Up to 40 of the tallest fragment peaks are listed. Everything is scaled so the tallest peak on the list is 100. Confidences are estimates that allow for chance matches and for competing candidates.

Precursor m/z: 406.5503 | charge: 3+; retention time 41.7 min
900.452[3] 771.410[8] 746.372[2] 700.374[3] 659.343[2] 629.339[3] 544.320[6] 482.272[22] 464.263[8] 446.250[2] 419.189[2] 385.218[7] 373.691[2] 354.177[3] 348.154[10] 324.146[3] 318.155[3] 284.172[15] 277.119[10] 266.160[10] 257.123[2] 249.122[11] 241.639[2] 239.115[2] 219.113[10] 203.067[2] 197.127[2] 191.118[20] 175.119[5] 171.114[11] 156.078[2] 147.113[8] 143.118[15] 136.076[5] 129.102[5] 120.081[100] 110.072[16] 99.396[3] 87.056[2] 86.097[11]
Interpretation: VAFEAAFPTHK
Match probability: 99%
PTMs: none | Calculated monoisotopic mass: 1216.6241 Da | Mass error: +4.1 ppm | Cleavages seen: 9 of 10 | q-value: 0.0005 | Protein match: E3 ubiquitin-protein ligase listerin (ltn1.L, A0A1L8HCQ9) | Location: 168-178 | Measured neutral mass: 1216.629 Da | Stretches of unproven order: V1-A2
Ions assigned: imm. H at 110.072; imm. F at 120.081; y1-H2O at 129.102; a2 at 143.118; y1 at 147.113; b2 at 171.114; internal-AF-CO at 191.118; internal-AF at 219.113; internal-TH at 239.115; y4^2+ at 241.639; internal-FE-CO at 249.122; y2-H2O at 266.160; internal-FE at 277.119; y2 at 284.172; internal-AFE at 348.154; y3 at 385.218; internal-AFEA at 419.189; y4-H2O at 464.263; y4 at 482.272; y5 at 629.339; y6 at 700.374; y7 at 771.410; y8 at 900.452

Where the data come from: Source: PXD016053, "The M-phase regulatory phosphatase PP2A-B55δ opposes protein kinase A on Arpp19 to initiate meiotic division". organism=Xenopus laevis. Peptides were produced with trypsin as the protease. The data come from Q Exactive Plus.